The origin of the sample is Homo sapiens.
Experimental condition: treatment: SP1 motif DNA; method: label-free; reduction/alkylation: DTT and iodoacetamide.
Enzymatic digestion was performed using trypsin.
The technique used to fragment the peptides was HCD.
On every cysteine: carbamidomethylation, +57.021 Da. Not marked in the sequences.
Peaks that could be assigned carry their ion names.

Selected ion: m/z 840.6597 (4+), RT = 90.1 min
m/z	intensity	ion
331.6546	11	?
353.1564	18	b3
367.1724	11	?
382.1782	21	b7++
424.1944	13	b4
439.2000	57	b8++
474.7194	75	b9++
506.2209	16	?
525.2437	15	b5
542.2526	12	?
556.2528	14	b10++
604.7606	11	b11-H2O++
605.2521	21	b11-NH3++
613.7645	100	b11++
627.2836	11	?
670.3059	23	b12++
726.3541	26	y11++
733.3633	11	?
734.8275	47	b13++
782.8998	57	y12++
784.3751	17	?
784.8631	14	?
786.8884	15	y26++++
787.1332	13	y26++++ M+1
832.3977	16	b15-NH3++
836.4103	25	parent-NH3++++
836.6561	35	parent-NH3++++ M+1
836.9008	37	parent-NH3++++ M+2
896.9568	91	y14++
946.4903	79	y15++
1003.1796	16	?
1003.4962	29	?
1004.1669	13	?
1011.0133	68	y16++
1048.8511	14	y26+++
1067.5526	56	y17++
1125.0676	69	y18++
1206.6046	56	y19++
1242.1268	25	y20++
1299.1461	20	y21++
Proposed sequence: NTHATTHNAYDLEVIDIFKIEREGECQR
ID confidence: 0.99
Also possible: none in contention
Modified residues: only the fixed ones; Share of listed intensity explained: 87%; Source protein: Poly [ADP-ribose] polymerase 1 (PARP1, P09874); Position in protein: 820-847; Taxon: Homo sapiens; Order not shown by the fragments: N1-T2, T6-H7, I15-D16, F18-R28